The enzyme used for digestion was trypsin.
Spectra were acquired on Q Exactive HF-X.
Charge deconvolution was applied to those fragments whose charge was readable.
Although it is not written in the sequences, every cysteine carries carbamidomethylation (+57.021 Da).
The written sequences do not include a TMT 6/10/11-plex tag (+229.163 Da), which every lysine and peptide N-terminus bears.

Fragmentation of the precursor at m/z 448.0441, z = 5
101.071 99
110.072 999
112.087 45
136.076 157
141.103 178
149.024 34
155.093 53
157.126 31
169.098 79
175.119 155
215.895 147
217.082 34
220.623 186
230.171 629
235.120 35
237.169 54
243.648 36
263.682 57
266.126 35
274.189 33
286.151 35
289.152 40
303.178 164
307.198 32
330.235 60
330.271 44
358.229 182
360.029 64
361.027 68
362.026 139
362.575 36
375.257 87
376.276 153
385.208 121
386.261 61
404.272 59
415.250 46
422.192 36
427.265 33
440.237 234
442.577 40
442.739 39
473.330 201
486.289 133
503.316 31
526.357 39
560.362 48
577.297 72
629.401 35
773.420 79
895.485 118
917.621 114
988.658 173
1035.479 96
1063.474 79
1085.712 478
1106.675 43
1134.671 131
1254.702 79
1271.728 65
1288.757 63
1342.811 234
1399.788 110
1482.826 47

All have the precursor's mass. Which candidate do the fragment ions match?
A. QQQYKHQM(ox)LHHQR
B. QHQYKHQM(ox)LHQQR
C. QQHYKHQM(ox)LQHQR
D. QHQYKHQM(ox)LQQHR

Answer: A
Matches (b and y ions) = 11 for A, 3 for B, 6 for C and 4 for D.

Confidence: 99%
Fragment ions:
mz,ion
101.071,Q immonium
110.072,H immonium
112.087,R-17 immonium
136.076,Y immonium
175.119,y(1)
220.623,y(3)^2+
230.171,tag ion
286.151,y(2)-17
289.152,y(4)^2+
303.178,y(2)
330.235,a(1)
358.229,b(1)
440.237,y(3)
486.289,b(2)
577.297,y(4)
773.420,y(6)-64
1106.675,a(5)
1134.671,b(5)
1254.702,b(6)-17
1271.728,b(6)
1399.788,b(7)
1482.826,b(8)-64